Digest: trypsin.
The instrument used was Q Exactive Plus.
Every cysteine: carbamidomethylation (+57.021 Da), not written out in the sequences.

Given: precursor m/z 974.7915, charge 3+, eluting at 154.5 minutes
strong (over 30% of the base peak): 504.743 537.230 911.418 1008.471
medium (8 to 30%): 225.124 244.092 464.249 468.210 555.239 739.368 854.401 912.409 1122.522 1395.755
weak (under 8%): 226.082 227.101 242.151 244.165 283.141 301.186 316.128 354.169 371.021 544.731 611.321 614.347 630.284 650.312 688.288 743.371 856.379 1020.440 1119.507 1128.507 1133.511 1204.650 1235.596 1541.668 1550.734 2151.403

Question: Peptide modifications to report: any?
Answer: Yes, this peptide carries cyclisation to pyroglutamate on the N-terminus.

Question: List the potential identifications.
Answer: (-17.03)-QLENSLNEFGEKWELNPGDGAFYGPK - very strong

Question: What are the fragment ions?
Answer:
225.12 → b2+
226.08 → internal EN-H2O
244.09 → internal EN
244.17 → y2+
301.19 → y3+
316.13 → internal WE
354.17 → b3+
464.25 → y4+
468.21 → b4+
504.74 → y10++
537.23 → b5-H2O+
555.24 → b5+
611.32 → y5+
650.31 → b6-H2O+
739.37 → y7+
854.40 → y8+
911.42 → b8+
1008.47 → y10+
1119.51 → y20-NH3++
1122.52 → y11+
1235.60 → y12+
1541.67 → b13-NH3+
1550.73 → y14+